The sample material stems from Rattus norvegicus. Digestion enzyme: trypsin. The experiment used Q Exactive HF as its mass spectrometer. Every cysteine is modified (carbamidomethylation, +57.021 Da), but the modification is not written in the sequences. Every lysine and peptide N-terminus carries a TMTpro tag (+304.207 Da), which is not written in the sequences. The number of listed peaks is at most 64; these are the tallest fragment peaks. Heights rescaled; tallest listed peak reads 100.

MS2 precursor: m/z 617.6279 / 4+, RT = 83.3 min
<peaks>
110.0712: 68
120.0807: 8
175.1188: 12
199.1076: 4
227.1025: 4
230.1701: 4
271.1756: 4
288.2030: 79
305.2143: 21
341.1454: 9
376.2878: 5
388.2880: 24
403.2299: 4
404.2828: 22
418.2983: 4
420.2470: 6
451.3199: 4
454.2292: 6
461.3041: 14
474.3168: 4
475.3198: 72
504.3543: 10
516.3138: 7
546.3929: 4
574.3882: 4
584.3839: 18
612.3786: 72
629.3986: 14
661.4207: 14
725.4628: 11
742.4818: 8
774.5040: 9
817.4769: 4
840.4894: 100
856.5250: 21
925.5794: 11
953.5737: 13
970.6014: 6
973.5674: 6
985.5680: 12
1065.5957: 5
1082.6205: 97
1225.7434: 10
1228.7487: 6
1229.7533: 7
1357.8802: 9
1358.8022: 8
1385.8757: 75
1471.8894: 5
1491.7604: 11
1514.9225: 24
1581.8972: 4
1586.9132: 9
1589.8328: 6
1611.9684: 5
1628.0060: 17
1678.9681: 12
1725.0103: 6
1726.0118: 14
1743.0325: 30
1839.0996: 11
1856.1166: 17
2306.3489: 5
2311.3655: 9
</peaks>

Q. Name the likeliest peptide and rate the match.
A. VAHLDIKPENLLIDLR, very strong, 99%

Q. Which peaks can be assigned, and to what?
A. 840.4894 b(5), 1082.6205 y(9), 288.2030 y(2), 1385.8757 b(7), 475.3198 b(2), 612.3786 b(3), 110.0712 imm(H), 1743.0325 y(12), 1514.9225 y(10), 404.2828 b(1), 305.2143 intact tag, 856.5250 y(7), 584.3839 a(3), 1628.0060 y(11), 1856.1166 y(13), 661.4207 internal-DIK, 629.3986 y(5), 1726.0118 b(10), 953.5737 b(6), 175.1188 y(1), 985.5680 y(8), 1839.0996 b(11), 725.4628 b(4), 925.5794 a(6), 1357.8802 a(7), 341.1454 internal-PEN, 774.5040 internal-LDIK, 742.4818 y(6), 516.3138 y(4), 1725.0103 y(12)-H2O, 454.2292 internal-PENL, 1611.9684 b(9), 376.2878 a(1), 1065.5957 y(9)-NH3, 227.1025 internal-PE, 271.1756 y(2)-NH3, 403.2299 y(3), 546.3929 internal-IK, 199.1076 internal-PE-CO

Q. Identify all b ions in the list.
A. b1, b2, b3, b4, b5, b6, b7, b9, b10 and b11.

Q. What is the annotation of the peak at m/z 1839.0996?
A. Ion: b(11). m/z: 1839.0996. Corresponds to the first 11 residues (VAHLDIKPENL), charge 1+.

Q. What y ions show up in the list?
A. y1, y2, y3, y4, y5, y6, y7, y8, y9, y10, y11, y12 and y13.

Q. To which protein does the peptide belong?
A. Kalirin (Kalrn, P97924), residues 2772 to 2787.